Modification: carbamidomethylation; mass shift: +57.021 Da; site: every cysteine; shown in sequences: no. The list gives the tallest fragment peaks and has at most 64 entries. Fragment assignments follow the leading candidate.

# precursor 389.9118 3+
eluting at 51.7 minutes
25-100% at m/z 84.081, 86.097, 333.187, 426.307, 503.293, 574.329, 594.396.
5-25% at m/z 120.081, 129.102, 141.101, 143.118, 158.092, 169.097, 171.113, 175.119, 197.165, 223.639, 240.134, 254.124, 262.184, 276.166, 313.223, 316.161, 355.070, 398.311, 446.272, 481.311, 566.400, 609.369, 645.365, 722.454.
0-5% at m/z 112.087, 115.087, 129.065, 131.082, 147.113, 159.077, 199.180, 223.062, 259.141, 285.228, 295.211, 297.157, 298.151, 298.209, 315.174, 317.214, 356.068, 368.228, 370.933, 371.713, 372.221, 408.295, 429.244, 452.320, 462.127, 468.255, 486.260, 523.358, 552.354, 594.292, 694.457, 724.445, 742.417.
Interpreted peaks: y1 +R 175.119; y2 +T 276.166; y3 +G 333.187; y4 +L 446.272; y4++ 223.639; y5 +G 503.293; y6 +A 574.329; y7 +A 645.365; y8 +P 742.417; y8++ 371.713; b3 +KAI 313.223; b4 +I 426.307; b5 +P 523.358; b5++ 262.184; b6 +A 594.396; b8 +AG 722.454; y1-NH3 158.092; y2-NH3 259.141; y3-H2O 315.174; y3-NH3 316.161; y4-NH3 429.244; b3-H2O 295.211; b4-H2O 408.295; a3 285.228; a4 398.311; a6 566.400; a8 694.457; internal-AG 129.065; internal-GT-CO 131.082; internal-PA-CO 141.101; internal-GL-CO 143.118; internal-GT 159.077; internal-PA 169.097; internal-GL 171.113; internal-PAA 240.134; internal-PAAG 297.157; internal-AII 298.209; immonium K-NH3 84.081; immonium L/I 86.097; immonium R-NH3 112.087
Peptide candidates: {"KAIIPAAGLGTR": 0.99}
Modifications: none
Formula: C52H94N16O14
Calculated monoisotopic mass: 1166.7135 Da
Matched intensity: 87%
Cleavages seen: 9 of 11
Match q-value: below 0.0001
Protein: UTP--glucose-1-phosphate uridylyltransferase (BATR1942_15735, A0ABM5M1Q4)
Taxon: Bacillus atrophaeus
Neutral mass: 1166.714 Da
Residues the ladder does not order: K1-I3

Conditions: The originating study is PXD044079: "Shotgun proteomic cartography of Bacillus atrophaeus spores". Material from Bacillus atrophaeus ATCC 9372 was analysed. The sample: strain: ATCC 9372; material: spores; extract: SDS-PAGE single band, trypsin digest. Enzymatic digestion was performed using trypsin. The data come from Q Exactive HF.